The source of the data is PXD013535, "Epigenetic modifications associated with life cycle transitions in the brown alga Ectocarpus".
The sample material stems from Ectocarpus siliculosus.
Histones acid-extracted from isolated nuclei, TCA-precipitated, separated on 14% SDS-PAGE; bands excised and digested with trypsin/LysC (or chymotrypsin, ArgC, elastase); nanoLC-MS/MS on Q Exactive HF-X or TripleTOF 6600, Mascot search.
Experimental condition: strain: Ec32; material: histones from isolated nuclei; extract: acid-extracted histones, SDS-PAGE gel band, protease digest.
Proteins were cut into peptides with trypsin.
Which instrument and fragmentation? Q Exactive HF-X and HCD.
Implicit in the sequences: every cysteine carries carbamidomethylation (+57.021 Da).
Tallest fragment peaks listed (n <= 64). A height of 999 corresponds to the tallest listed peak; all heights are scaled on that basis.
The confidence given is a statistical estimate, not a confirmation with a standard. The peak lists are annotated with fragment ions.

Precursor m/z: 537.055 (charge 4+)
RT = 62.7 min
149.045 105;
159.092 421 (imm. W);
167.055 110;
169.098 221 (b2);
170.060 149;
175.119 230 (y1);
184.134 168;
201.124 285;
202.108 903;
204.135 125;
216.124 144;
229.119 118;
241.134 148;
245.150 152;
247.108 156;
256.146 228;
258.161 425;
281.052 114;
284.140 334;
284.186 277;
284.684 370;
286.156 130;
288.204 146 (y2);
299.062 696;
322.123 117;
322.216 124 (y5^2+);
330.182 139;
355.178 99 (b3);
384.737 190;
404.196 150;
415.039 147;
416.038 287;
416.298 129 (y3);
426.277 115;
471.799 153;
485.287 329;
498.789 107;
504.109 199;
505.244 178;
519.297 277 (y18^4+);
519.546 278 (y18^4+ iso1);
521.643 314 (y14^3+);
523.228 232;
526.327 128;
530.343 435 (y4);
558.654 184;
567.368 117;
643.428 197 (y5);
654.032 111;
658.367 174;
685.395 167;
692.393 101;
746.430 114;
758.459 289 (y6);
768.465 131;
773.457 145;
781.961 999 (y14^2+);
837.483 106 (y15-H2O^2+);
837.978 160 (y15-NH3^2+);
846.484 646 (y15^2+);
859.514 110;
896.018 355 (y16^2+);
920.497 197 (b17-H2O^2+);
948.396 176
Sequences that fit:
#1 APWVEPLRGPNGLDINKIR - 0.99
Modifications: none | Molecular formula: C97H157N29O26 | Explained intensity: 38% | Cleavages seen: 11 of 18 | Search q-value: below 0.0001 | Protein match: Photosystem II CP43 reaction center protein (psbC, D1J6Z5) | Protein's organism: Ectocarpus siliculosus | Observed mass: 2144.191 Da | Residues the ladder does not order: P6-L13